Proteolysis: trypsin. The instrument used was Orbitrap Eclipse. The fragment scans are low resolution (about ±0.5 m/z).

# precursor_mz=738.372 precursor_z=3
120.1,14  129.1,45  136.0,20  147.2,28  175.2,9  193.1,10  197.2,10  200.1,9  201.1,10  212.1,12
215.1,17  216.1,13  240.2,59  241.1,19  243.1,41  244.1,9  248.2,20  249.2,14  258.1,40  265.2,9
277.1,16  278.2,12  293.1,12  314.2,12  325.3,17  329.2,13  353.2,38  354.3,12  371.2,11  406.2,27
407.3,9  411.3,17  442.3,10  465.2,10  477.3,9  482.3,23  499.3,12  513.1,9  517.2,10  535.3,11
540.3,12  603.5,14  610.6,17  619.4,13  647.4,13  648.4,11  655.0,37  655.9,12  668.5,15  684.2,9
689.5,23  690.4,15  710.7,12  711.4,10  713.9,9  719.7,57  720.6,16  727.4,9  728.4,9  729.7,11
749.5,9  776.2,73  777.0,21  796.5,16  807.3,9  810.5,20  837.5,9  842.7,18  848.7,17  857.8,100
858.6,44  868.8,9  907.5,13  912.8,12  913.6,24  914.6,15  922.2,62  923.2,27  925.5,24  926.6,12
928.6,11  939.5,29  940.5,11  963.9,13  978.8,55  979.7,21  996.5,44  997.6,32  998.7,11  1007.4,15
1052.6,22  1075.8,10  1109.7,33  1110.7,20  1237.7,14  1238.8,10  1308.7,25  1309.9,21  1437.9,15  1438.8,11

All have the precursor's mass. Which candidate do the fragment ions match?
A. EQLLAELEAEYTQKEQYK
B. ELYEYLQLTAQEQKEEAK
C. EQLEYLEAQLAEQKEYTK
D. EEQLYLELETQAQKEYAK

EQLEYLEAQLAEQKEYTK, candidate C. The counts of b and y ions that match are 8 for A, 7 for B, 22 for C and 10 for D.

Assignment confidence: 99%
Matched peaks: y1 147.2, y2 248.2, y3 411.3, y4 540.3, y5 668.5, y6 796.5, y7 925.5, y8 996.5, y9 1109.7, y10 1237.7, y10^2+ 619.4, y11 1308.7, y11^2+ 655.0, y12 1437.9, y12^2+ 719.7, y13^2+ 776.2, y14^2+ 857.8, y15^2+ 922.2, y16^2+ 978.8, b2 258.1, b3 371.2, b14^2+ 837.5, y1-H2O 129.1, y7-H2O 907.5, b2-H2O 240.2, b3-H2O 353.2, b4-H2O 482.3, imm(Y) 136.0, b3-H2O iso1 354.3, y7 iso1 926.6, y8 iso1 997.6, y9 iso1 1110.7, y10 iso1 1238.8, y11 iso1 1309.9, y12 iso1 1438.8